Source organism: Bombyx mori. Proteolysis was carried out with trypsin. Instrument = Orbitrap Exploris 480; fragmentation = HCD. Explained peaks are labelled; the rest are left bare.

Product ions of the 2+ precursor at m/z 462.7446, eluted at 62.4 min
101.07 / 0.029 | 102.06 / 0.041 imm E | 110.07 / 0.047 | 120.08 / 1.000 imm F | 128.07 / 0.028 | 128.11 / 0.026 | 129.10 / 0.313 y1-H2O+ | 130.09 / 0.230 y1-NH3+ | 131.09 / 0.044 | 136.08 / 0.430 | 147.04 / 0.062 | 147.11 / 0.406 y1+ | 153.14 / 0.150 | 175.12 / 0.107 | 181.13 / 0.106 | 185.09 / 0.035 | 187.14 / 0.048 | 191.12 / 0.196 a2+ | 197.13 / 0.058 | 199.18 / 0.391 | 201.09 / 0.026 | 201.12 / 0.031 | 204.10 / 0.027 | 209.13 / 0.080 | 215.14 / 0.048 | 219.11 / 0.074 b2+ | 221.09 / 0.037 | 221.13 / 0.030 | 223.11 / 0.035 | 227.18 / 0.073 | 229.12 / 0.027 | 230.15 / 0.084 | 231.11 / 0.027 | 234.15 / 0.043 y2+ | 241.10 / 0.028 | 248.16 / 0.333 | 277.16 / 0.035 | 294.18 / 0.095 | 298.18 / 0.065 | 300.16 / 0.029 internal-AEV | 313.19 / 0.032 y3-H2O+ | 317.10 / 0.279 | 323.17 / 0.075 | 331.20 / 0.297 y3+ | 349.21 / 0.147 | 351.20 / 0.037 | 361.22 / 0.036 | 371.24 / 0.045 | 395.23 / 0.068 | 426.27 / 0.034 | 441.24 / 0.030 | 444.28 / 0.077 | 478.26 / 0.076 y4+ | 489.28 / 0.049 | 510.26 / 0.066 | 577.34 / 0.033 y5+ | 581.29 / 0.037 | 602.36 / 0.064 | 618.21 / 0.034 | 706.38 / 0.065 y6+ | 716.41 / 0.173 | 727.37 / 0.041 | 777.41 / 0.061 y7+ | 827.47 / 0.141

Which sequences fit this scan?
FAEVFPSK [99%]